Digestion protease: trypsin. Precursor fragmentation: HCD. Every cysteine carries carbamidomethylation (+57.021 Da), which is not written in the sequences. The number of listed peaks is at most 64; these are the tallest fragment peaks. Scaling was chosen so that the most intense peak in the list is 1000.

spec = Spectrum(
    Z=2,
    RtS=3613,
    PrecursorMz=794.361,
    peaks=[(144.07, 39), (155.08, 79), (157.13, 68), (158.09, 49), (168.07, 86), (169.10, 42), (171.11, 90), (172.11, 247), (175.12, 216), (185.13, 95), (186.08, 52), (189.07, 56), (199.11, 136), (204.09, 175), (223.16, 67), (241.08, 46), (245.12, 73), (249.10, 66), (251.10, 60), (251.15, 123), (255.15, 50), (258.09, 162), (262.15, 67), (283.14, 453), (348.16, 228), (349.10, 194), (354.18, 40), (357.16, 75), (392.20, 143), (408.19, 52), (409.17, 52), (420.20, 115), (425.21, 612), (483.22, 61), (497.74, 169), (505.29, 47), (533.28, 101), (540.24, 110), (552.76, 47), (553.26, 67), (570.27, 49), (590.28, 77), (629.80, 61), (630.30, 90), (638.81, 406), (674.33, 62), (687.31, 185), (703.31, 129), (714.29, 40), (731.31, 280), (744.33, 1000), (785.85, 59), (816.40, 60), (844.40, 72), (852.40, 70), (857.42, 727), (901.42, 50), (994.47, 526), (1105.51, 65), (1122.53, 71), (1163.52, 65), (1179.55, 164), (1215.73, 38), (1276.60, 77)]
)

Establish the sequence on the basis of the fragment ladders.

From precursor m/z 794.361 and charge 2+, the neutral mass comes to 1586.707 Da.

From a start of water plus a proton (19.018), the y ions read from the C-terminal end:
y1 175.12: +156.10 = R
y2 262.15: +87.03 = S
y3 425.21: +163.06 = Y
y4 540.24: +115.03 = D
y5 687.31: +147.07 = F
y6 744.33: +57.02 = G
y7 857.42: +113.09 = L/I
y8 994.47: +137.05 = H
y9 1122.53: +128.06 = Q
y10 1179.55: +57.02 = G
y11 1276.60: +97.05 = P
Intact peptide (MH+) less the final y ion: 311.11 = a gap that this step does not resolve

The b series is read from the N-terminus and starts from a proton (1.007):
b(n) 241.08: +240.07 = a gap that this step does not resolve
b(n) 409.17: +168.09 = a gap, perhaps A + P
b(n) 731.31: +322.14 = a gap that this step does not resolve
b(n) 844.40: +113.09 = L/I
b(n) 901.42: +57.02 = G
b(n) 1163.52: +262.10 = a gap, perhaps D + F, or M + M
Step from the last b ion to MH+ less water: 406.18 = a gap that this step does not resolve

The complement of y 1276.60 lies 71.04 from b 241.08: A

These steps get as far as [gap 240.07]APGQHLGFDYSR, leaving the gaps open. L stands for leucine or isoleucine, which have the same mass.

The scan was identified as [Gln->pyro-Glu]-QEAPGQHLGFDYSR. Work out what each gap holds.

[Gln->pyro-Glu]-QE weighs 240.075, for the gap of 240.07.
Whole peptide: calculated 1586.711 Da, measured 1586.707.

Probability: 0.99
Fragment annotation: y1 = 175.12 | y2 = 262.15 | y3 = 425.21 | y4 = 540.24 | y5 = 687.31 | y6 = 744.33 | y7 = 857.42 | y8 = 994.47 | y8^2 = 497.74 | y9 = 1122.53 | y10 = 1179.55 | y10^2 = 590.28 | y11 = 1276.60 | y11^2 = 638.81 | y12^2 = 674.33 | b2 = 241.08 | b4 = 409.17 | b7 = 731.31 | b8 = 844.40 | b9 = 901.42 | b11 = 1163.52 | y1-NH3 = 158.09 | y2-NH3 = 245.12 | y3-NH3 = 408.19 | y9-NH3 = 1105.51 | y9-H2O^2 = 552.76 | y9-NH3^2 = 553.26 | y11-H2O^2 = 629.80 | y11-NH3^2 = 630.30 | b7-NH3 = 714.29 | a7 = 703.31 | a8 = 816.40 | parent-NH3^2 = 785.85 | int. PG = 155.08 | int. AP = 169.10 | int. LG = 171.11 | int. HL-CO = 223.16 | int. YS = 251.10 | int. HL = 251.15 | int. PGQ = 283.14 | int. APGQ = 354.18 | int. PGQH = 420.20 | int. PGQHL = 533.28